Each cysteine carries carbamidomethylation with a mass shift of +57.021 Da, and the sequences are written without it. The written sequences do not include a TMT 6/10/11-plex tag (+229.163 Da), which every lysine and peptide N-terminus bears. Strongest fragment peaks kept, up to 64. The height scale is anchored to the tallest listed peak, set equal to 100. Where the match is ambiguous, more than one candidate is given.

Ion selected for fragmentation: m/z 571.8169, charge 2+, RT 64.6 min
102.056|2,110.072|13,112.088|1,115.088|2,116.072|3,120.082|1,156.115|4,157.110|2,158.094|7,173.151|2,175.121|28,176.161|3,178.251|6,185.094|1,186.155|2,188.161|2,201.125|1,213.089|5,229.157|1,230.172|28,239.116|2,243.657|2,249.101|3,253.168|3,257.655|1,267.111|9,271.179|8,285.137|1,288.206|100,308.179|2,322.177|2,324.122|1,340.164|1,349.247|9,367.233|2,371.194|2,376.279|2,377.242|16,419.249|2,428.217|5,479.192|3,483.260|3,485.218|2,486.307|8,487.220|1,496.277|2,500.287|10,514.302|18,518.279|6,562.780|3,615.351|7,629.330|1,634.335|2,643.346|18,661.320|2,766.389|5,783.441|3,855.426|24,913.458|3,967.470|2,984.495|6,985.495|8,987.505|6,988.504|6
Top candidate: FHEPDLR - high
Error: +9.6 ppm
Explained intensity: 77%
Backbone bonds with an ion: 5 of 6
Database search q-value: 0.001
Taxon: Desulfitobacterium hafniense
Neutral mass: 1141.619 Da
Fragment ions: 102.056 = imm. E; 110.072 = imm. H; 112.088 = imm. R-NH3; 120.082 = imm. F; 157.110 = y1-H2O; 158.094 = y1-NH3; 175.121 = y1; 185.094 = PD-CO internal; 213.089 = PD internal; 230.172 = whole tag; 239.116 = HE-CO internal; 249.101 = HE-H2O internal; 267.111 = HE internal; 271.179 = y2-NH3; 288.206 = y2; 349.247 = a1; 377.242 = b1; 428.217 = b5 2+; 479.192 = HEPD internal; 483.260 = y4-NH3; 486.307 = a2; 500.287 = y4; 514.302 = b2; 615.351 = a3; 629.330 = y5; 643.346 = b3; 766.389 = y6; 855.426 = b5

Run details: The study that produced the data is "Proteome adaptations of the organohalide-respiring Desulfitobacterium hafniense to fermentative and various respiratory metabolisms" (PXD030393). Sample organism: Desulfitobacterium hafniense DCB-2. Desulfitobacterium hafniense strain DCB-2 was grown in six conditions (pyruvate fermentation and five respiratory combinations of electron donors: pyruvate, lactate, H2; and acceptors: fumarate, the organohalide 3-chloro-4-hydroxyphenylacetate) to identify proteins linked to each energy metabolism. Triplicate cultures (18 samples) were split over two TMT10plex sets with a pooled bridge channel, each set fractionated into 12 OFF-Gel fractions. Recorded for this sample: strain: DCB-2; material: cells; extract: OFF-Gel peptide fraction; fraction: 05. Proteolytic enzyme: trypsin. Instrument: Orbitrap Fusion Lumos, HCD.